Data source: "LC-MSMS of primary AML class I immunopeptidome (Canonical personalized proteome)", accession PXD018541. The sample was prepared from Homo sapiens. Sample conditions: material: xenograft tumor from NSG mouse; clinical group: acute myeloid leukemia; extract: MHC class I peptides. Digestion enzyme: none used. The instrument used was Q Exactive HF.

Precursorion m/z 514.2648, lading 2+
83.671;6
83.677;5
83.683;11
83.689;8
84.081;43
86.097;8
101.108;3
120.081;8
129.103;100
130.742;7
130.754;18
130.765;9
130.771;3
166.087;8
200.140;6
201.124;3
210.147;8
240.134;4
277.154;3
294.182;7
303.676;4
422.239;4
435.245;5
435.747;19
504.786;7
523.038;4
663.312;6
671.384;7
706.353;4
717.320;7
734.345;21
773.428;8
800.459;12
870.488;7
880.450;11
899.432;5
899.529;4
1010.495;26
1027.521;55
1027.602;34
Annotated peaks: 1027.521: precursor | 84.081: immonium K-NH3 | 734.345: b7 | 120.081: immonium F | 166.087: y1 | 294.182: y2 | 717.320: b7-NH3 | 663.312: b6 | 899.432: y8 | 240.134: b2-H2O | 706.353: a7 | 422.239: y4 | 101.108: a1 | 277.154: y2-NH3
Best candidate: KENYAGAKF (0.90)
Mods: none
Chemical formula: C47H70N12O14
Theoretical neutral mass: 1026.5134 Da
Bond coverage: 5 of 8
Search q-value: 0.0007
Precursor neutral mass: 1026.515 Da
Order not fixed by the main ion series: E2-A5